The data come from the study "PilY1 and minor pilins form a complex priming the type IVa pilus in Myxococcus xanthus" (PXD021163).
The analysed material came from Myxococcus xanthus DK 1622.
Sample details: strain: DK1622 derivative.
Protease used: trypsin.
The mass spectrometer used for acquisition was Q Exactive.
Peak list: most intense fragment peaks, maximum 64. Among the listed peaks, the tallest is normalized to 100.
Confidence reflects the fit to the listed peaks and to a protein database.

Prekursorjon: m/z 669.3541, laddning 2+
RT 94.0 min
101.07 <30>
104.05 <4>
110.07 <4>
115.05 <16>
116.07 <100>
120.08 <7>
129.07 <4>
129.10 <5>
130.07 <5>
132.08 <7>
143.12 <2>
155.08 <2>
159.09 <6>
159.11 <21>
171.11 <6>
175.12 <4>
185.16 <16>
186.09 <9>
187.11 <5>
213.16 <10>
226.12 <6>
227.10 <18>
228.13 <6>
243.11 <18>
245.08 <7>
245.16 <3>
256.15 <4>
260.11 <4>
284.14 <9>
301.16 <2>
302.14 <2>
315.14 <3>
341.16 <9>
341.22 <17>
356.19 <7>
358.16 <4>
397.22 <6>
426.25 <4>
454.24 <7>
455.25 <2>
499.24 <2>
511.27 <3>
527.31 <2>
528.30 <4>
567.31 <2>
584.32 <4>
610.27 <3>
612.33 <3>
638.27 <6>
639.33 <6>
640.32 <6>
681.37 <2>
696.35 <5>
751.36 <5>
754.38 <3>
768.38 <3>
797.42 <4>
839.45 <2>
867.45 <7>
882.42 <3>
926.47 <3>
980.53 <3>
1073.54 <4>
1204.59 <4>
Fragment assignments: 101.07 (imm. Q), 116.07 (y1), 159.09 (imm. W), 185.16 (a2), 213.16 (b2), 226.12 (y2-H2O), 227.10 (y2-NH3), 228.13 (internal LGG), 243.11 (internal GGQ), 341.16 (internal WGP), 341.22 (b3), 356.19 (internal LGGQ), 397.22 (internal PWL), 454.24 (internal GPWL), 511.27 (internal PWLGG), 584.32 (b5), 681.37 (b6), 754.38 (y7), 867.45 (b7), 980.53 (b8)
Proposed sequence: IVQWGPWLGGQP
Match probability: 99%
Precursor error: +0.6 ppm; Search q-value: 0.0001; Source protein: Lipoprotein (MXAN_2792, Q1D8L4); Protein positions: 381-392; Species: Myxococcus xanthus; Measured neutral mass: 1336.694 Da; Order taken from the database: I1-V2, W4-G5, G9-Q11